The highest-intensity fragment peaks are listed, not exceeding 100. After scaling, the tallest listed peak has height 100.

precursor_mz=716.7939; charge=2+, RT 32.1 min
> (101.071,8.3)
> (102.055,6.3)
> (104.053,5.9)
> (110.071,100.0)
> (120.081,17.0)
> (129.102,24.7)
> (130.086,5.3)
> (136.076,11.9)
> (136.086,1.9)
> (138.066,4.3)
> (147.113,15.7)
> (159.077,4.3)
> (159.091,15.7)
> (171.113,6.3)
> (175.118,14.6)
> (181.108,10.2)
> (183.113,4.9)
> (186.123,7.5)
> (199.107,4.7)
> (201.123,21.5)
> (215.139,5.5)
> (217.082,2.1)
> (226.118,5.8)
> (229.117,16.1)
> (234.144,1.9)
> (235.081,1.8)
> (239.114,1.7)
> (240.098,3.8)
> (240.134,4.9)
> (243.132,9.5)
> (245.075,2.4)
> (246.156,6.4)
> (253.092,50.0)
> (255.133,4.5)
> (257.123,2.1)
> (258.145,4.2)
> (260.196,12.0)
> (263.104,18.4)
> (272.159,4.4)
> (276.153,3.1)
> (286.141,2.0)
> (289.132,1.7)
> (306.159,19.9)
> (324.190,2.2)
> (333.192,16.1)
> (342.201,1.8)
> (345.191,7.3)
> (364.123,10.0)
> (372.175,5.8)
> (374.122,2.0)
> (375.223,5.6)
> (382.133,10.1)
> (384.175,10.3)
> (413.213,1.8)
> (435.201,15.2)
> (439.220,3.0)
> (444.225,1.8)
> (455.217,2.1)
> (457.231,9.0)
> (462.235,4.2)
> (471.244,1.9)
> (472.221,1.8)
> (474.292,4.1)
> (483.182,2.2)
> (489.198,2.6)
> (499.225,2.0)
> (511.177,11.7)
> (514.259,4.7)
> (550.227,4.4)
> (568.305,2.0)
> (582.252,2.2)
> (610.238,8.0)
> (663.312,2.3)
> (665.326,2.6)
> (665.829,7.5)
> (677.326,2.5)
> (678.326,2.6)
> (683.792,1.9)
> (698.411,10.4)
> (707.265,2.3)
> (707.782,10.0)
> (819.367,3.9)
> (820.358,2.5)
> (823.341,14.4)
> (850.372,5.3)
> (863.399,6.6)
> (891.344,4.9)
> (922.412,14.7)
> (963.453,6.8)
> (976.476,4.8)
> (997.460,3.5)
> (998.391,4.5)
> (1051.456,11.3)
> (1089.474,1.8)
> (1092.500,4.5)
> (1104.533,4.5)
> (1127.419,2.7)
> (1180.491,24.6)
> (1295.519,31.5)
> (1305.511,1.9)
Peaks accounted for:
mz,ion
110.071,immonium H
253.092,b2
1295.519,y10
1180.491,y9
201.123,int(EV-CO)
306.159,y2
229.117,int(EV)
435.201,y3
922.412,y7
175.118,y1
823.341,y6
511.177,b4
1051.456,y8
382.133,b3
707.782,parent-H2O²⁺
364.123,b3-H2O
610.238,b5
102.055,immonium E
104.053,immonium M
998.391,b8
550.227,y4
1127.419,b9
489.198,int(LDEM)
245.075,int(DE)
663.312,y5
582.252,a5
483.182,a4
217.082,int(DE-CO)
235.081,b2-H2O
289.132,y2-NH3
Top candidate: HDEEVC[+57.0215]LDEMR
Confidence: secure, 99%
Other candidates: none close
Modified residues: carbamidomethylation on C6; Formula: C56H89N17O23S2; Precursor mass error: -1.8 ppm; Matched intensity: 51%; Backbone bonds with an ion: 10 of 10; Protein: S-adenosylmethionine synthase isoform type-2 (MAT2A, P31153); Residues: 209-219; Taxon: Homo sapiens; Precursor neutral mass: 1431.573 Da; Order taken from the database: none

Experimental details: Material from Homo sapiens was analysed. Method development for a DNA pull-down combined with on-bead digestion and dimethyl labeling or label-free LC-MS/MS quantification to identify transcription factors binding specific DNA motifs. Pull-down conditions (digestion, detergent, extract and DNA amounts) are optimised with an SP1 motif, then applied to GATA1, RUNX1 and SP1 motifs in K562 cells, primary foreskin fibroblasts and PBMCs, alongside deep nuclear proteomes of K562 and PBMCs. The sample: strain: K562; treatment: none (nuclear proteome); extract: nuclear extract, FASP digest; method: label-free, SAX fractionation; fraction: SAX pH 3. Fragmentation by HCD.